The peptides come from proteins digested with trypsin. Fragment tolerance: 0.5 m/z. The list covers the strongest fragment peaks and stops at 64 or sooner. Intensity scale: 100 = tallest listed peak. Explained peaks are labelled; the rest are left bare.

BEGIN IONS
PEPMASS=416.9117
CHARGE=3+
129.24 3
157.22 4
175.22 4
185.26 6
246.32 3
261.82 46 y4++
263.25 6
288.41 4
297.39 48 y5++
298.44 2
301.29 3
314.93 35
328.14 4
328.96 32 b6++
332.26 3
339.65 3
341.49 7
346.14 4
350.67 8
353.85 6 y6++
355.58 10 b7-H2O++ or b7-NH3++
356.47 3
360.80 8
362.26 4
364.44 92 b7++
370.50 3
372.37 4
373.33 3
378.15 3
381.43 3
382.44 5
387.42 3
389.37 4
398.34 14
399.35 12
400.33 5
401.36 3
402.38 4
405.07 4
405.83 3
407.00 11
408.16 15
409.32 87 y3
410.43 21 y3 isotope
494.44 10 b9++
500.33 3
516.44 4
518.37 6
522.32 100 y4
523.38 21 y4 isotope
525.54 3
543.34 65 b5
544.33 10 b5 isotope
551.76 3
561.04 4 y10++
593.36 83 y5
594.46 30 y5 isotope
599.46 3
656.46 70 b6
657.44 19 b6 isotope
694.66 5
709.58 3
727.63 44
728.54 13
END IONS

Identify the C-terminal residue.
Lysine, written K.

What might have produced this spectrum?
KVLSDIAIFDK [99%]

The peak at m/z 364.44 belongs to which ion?
Ion b7++ is the peak at m/z 364.44: the first 7 residues (KVLSDIA), charge 2+.

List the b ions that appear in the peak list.
b5, b6, b7 and b9.

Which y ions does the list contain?
y3, y4, y5, y6 and y10.